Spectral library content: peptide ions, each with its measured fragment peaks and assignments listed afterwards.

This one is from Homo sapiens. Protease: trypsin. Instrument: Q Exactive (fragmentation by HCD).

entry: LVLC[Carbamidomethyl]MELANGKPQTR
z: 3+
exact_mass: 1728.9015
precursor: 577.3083
Product m/z	relative abundance	ion
120.081	23
129.102	14
130.086	4
131.118	19
132.102	17
133.043	21	immonium C(cam)
136.076	45
143.118	32
147.113	6
157.133	17	internal LA-CO
159.091	16
169.133	3
171.112	30
175.119	20	y1
185.128	9	internal LA
185.165	100	a2
197.128	3
203.138	7
213.159	39	b2
215.139	10
216.080	20
217.133	6
221.091	3
226.117	11	internal PQ
232.074	3
233.095	4	internal ME-CO
242.150	15
245.128	3
246.126	11	internal LC[Carbamidomethyl]-CO
257.095	8
261.089	17	internal ME
264.082	11	internal C[Carbamidomethyl]M-CO
274.122	30	internal LC[Carbamidomethyl]
276.166	6	y2
283.140	7
292.078	17	internal C[Carbamidomethyl]M
355.105	5
355.232	3
374.174	8	internal MEL
375.077	9
387.199	4	y3-NH3
405.161	3	internal LC[Carbamidomethyl]M
421.120	30	internal C[Carbamidomethyl]ME
436.238	4	y8++
446.116	4
484.251	10	y4-NH3
501.277	78	y4
534.202	9	internal LC[Carbamidomethyl]ME
629.376	6	y5
645.352	11
686.394	20	y6
702.843	3	y12++
760.375	6
783.415	9	y7-NH3
800.436	35	y7
854.446	9	y8-NH3
871.475	50	y8
875.401	8
909.443	4
984.556	24	y9
1061.475	3
1096.583	6	y10-NH3
1113.593	16	y10
1244.635	14	y11
Assignment confidence: 0.99